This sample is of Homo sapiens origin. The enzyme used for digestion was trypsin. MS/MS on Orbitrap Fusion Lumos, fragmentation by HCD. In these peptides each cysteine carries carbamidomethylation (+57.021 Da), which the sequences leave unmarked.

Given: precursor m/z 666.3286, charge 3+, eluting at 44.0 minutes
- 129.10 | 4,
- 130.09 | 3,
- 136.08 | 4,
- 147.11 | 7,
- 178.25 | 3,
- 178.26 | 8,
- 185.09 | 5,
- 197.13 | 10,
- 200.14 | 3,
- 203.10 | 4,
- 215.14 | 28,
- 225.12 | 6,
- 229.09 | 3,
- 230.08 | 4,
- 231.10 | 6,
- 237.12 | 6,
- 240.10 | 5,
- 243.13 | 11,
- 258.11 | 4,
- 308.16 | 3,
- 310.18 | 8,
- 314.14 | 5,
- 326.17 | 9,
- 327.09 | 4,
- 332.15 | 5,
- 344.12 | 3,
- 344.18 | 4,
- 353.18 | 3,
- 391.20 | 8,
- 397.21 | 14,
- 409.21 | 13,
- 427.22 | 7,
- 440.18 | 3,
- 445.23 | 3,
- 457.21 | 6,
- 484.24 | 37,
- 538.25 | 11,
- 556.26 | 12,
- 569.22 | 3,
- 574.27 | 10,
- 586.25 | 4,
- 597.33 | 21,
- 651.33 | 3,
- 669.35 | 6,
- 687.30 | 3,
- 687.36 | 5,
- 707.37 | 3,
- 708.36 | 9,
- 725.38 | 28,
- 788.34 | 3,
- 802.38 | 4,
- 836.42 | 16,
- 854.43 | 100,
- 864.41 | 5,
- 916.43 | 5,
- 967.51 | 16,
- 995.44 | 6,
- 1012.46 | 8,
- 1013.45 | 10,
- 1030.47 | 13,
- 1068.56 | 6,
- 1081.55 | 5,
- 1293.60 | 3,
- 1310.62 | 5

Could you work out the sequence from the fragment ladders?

The precursor's neutral mass is 1995.964 Da, given m/z 666.3286 and charge 3+.

y series, read from the C-terminus, starting from water plus a proton (19.018):
y1 147.11: +128.09 = K
y2 310.18: +163.07 = Y
y3 397.21: +87.03 = S
y4 484.24: +87.03 = S
y5 597.33: +113.09 = L/I
y6 725.38: +128.05 = Q
y7 854.43: +129.05 = E
y8 967.51: +113.08 = L/I
y9 1081.55: +114.04 = N
y11 1310.62: +229.07 = a gap, perhaps D + N
Interval from the last y ion to the full peptide (MH+): 686.35 = a stretch that the mass alone does not identify

b series, reading in from the N-terminus, initial value a proton (1.007):
b2 243.13: +242.12 = a gap, perhaps E + L/I, or K + N
b3 344.18: +101.05 = T
b4 445.23: +101.05 = T
b5 574.27: +129.04 = E
b6 687.36: +113.09 = L/I
b7 802.38: +115.02 = D
b8 916.43: +114.05 = N
b9 1030.47: +114.04 = N

Result: [242.12 Da]TTELDNNLEQLSSYK, incomplete where a mass is shown. Mass does not tell L from I, so L stands for either.

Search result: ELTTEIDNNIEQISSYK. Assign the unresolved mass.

242.12 Da is EL, whose residues add up to 242.127.
Peptide mass: 1995.964 Da (calculated).

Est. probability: 99%
Peak identities: 129.10: y1-H2O+, 130.09: y1-NH3+, 136.08: Imm-Y, 147.11: y1+, 185.09: internal TT-H2O, 203.10: internal TT, 215.14: a2+, 225.12: b2-H2O+, 229.09: internal NN, 230.08: internal DN, 231.10: internal TE, 240.10: internal EQ-H2O, 243.13: b2+, 258.11: internal EQ, 310.18: y2+, 314.14: internal TTE-H2O, 326.17: b3-H2O+, 332.15: internal TTE, 344.12: internal DNN, 344.18: b3+, 397.21: y3+, 427.22: b4-H2O+, 445.23: b4+, 457.21: internal IDNN, 484.24: y4+, 556.26: b5-H2O+, 574.27: b5+, 597.33: y5+, 669.35: b6-H2O+, 687.36: b6+, 707.37: y6-H2O+, 708.36: y6-NH3+, 725.38: y6+, 802.38: b7+, 836.42: y7-H2O+, 854.43: y7+, 916.43: b8+, 967.51: y8+, 1012.46: b9-H2O+, 1013.45: b9-NH3+, 1030.47: b9+, 1081.55: y9+, 1293.60: y11-NH3+, 1310.62: y11+